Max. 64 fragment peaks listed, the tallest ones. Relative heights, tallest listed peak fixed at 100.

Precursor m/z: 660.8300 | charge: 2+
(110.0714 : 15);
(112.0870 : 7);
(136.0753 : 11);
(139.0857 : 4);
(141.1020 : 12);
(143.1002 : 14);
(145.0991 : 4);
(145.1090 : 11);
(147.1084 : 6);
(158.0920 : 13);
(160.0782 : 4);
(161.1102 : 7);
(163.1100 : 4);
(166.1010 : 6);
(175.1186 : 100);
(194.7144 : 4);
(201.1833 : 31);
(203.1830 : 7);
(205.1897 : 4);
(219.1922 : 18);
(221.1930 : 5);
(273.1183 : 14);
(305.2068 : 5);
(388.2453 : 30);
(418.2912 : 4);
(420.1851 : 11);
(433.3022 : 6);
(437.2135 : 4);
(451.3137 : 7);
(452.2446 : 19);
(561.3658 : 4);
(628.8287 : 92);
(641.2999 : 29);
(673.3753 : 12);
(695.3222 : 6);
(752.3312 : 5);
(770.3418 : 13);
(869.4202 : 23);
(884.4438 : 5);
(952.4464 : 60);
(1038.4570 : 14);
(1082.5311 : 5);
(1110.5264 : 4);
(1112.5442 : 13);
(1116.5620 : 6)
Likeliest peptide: [iTRAQ8plex]-M[Oxidation]VEGFFDR (high, 99%)
Modifications: an iTRAQ 8-plex tag on the N-terminus and oxidation on M1 | Molecular formula: C52[13C]7H89N14[15N]O17S | Intensity explained: 51% | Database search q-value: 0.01 | Neutral mass: 1319.645 Da | Stretches of unproven order: G4-F5, F6-D7
Interpreted peaks: 112.09 imm R-NH3 | 158.09 y1-NH3+ | 175.12 y1+ | 273.12 y2-NH3+ | 420.19 y3-NH3+ | 437.21 y3+ | 452.24 b1+ | 628.83 precursor-CH4SO++ | 641.30 y5+ | 673.38 b4-CH4SO+ | 752.33 y6-H2O+ | 770.34 y6+ | 869.42 y7+ | 884.44 b5+

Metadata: Protease for the digest: trypsin. Spectrometer: Q Exactive.